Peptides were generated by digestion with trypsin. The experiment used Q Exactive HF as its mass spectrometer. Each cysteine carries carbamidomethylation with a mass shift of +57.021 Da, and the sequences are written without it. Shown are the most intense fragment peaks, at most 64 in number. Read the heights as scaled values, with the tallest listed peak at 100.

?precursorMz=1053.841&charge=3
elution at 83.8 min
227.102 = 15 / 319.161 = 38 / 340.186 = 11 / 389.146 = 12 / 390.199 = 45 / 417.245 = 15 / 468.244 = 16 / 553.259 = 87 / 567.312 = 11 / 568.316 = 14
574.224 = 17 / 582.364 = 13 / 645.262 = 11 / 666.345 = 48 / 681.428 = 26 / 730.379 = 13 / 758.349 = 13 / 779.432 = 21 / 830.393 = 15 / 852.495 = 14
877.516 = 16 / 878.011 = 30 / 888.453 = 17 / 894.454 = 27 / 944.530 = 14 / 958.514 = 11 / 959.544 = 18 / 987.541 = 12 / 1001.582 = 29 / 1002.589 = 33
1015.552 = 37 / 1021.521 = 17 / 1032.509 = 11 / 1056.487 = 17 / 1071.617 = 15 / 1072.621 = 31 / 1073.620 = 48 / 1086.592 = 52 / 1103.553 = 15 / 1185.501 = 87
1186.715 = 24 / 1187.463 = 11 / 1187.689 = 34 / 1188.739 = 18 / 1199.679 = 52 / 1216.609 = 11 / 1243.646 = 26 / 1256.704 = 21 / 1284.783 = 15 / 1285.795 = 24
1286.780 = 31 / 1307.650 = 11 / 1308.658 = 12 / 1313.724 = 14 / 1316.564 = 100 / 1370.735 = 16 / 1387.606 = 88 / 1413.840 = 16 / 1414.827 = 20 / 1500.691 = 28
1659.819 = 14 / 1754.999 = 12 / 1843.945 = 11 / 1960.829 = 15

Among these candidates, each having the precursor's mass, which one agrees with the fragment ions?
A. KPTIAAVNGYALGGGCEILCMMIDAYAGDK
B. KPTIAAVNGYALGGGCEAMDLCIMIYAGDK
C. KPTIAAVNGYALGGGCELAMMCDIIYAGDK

C. How many b and y ions match? 16 for A, 16 for B and 21 for C.

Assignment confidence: 99%
Peak labels: 319.161 = y3, 390.199 = y4, 553.259 = y5, 582.364 = b6, 666.345 = y6, 681.428 = b7, 779.432 = y7, 852.495 = b9, 894.454 = y8, 1015.552 = b10, 1086.592 = b11, 1199.679 = b12, 1256.704 = b13, 1313.724 = b14, 1316.564 = y11, 1370.735 = b15, 1387.606 = y12, 1500.691 = y13, 1659.819 = b17, 1843.945 = b19, 1960.829 = y18